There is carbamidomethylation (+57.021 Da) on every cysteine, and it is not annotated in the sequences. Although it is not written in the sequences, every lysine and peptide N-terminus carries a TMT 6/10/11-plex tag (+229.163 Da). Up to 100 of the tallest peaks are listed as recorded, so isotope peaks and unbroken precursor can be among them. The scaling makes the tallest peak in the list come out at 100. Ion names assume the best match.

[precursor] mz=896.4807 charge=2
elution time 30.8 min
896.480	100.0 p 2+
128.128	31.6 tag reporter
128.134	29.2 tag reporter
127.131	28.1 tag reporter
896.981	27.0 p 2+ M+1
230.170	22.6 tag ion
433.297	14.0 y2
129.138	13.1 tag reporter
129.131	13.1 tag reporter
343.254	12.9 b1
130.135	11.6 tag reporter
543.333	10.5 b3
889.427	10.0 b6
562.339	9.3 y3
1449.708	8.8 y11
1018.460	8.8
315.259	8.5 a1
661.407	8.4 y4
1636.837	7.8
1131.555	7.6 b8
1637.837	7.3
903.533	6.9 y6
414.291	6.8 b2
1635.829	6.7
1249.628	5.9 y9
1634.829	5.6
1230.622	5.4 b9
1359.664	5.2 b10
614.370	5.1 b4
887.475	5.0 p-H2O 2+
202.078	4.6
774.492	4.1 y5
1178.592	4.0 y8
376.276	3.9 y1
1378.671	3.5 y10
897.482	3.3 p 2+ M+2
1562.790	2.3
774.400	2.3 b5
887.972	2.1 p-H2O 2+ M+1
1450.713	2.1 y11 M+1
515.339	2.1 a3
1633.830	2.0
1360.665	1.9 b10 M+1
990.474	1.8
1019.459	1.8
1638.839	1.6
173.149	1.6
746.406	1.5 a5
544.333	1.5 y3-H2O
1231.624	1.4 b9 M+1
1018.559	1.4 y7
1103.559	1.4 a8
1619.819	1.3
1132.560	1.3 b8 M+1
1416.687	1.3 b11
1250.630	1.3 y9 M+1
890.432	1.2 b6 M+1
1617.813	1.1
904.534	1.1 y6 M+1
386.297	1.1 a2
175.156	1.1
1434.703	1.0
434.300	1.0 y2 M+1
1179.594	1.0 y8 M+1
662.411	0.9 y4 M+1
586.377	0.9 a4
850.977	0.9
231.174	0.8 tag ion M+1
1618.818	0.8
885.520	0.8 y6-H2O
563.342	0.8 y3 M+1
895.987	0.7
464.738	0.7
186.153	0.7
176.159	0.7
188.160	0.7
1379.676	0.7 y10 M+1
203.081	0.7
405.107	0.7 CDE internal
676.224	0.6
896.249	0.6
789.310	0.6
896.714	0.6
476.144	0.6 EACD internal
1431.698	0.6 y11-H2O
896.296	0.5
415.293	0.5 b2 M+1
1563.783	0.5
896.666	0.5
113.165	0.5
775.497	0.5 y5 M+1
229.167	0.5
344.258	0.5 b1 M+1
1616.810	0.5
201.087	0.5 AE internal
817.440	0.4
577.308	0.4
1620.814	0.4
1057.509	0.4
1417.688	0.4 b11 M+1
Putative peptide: IAEACDEIVEGK
Certainty: firm, 99%
PTMs: only the fixed ones; Molecular formula: C71[13C]8H132N16[15N]2O26S; Error: -1.2 ppm; Protein match: Aspartate ammonia-lyase (aspA, A0A411DQZ0); Observed mass: 1790.947 Da; Order not shown by the fragments: none

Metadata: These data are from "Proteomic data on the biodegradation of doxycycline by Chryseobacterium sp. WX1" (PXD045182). The material is from Chryseobacterium sp. P567. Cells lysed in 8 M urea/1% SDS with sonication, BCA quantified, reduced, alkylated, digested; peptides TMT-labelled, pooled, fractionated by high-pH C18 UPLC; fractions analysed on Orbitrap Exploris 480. Conditions of this sample: strain: WX1; material: cells; time: 24 h; medium: doxycycline degradation medium. Digestion enzyme: trypsin. Run on Orbitrap Exploris 480, fragmented with HCD.